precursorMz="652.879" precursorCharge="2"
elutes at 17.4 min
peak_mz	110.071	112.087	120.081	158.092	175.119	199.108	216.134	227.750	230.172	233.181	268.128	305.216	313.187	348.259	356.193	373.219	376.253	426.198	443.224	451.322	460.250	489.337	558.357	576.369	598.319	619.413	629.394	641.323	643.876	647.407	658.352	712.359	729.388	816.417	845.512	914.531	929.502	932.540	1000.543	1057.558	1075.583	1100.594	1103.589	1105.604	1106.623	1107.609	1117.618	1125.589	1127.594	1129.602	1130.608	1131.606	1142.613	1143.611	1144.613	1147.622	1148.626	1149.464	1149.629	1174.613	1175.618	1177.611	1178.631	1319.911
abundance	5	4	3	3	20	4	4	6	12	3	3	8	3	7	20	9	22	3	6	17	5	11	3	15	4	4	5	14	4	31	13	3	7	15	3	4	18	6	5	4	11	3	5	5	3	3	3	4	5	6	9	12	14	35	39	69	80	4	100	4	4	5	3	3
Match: (+304.21)-AISAPTSPTR, very strong, 99%
PTMs: a TMTpro tag on the N-terminus
Chemical formula: C50[13C]7H98N14[15N]2O18
Monoisotopic mass: 1303.7421 Da
Explained intensity: 34%
Bond coverage: 7 of 9
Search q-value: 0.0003
From protein: Mitochondrial dynamics protein MIEF1 (MIEF1, Q9NQG6)
Position in protein: 53-62
Measured neutral mass: 1303.743 Da
Annotated peaks:
| m/z | ion |
|---|---|
| 175.12 | y1 |
| 373.22 | y3 |
| 460.25 | y4 |
| 658.35 | y6 |
| 729.39 | y7 |
| 816.42 | y8 |
| 929.50 | y9 |
| 376.25 | b1 |
| 489.34 | b2 |
| 576.37 | b3 |
| 647.41 | b4 |
| 845.51 | b6 |
| 932.54 | b7 |
| 158.09 | y1-17 |
| 356.19 | y3-17 |
| 443.22 | y4-17 |
| 641.32 | y6-17 |
| 712.36 | y7-17 |
| 558.36 | b3-18 |
| 629.39 | b4-18 |
| 914.53 | b7-18 |
| 348.26 | a1 |
| 619.41 | a4 |
| 643.88 | prec-18^2+ |
| 112.09 | imm(R-17) |
| 305.22 | tag ion |

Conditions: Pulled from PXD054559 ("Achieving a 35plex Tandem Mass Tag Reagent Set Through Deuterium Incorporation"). The sample was prepared from Homo sapiens. The enzyme used for digestion was trypsin. The spectra were recorded with HCD fragmentation.